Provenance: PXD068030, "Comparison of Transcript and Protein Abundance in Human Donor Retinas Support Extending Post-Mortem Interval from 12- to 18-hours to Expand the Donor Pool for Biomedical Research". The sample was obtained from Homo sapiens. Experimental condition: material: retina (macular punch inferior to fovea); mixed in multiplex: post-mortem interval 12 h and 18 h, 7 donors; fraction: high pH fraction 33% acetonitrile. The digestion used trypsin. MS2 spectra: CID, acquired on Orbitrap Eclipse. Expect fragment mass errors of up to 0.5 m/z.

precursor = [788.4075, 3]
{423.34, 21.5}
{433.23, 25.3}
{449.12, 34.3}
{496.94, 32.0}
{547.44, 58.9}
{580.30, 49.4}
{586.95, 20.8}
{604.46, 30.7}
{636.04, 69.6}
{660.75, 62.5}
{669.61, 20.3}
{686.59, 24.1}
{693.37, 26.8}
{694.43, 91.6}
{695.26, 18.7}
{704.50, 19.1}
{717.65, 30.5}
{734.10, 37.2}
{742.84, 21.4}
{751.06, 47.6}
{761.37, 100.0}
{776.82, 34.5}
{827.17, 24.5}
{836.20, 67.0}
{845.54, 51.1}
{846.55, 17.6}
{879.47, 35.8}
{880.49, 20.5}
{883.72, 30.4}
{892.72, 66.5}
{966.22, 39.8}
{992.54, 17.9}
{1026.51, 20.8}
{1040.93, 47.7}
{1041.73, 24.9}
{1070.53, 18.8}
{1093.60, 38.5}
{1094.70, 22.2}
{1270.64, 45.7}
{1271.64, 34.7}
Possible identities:
1) (+304.21)-ALDLGAM(+15.99)TPFFWLFEER, near certain, 99%
Chemical formula: C106[13C]7H164N22[15N]2O29S
Theoretical neutral mass: 2362.1992 Da
Cleavages seen: 9 of 16
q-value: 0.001
From protein: NADH dehydrogenase [ubiquinone] iron-sulfur protein 2, mitochondrial (NDUFS2, O75306)
Location: 191-207
Assignments: y9++ at 636.04 | b12++ at 836.20 | b13++ at 892.72 | b8++ at 547.44 | b6 at 845.54 | y4 at 580.30 | y9 at 1270.64 | b14++ at 966.22 | b8 at 1093.60 | b11-H2O++ at 734.10 | y6 at 879.47 | y9 isotope at 1271.64 | b3 at 604.46 | b13-H2O++ at 883.72 | y5 at 693.37 | y3 at 433.23 | b12-H2O++ at 827.17 | y10++ at 686.59 | b8 isotope at 1094.70 | b6++ at 423.34 | b11++ at 742.84 | y7 at 1026.51 | b9-H2O++ at 586.95 | b10++ at 669.61 | b7 at 992.54 | b6 isotope at 846.55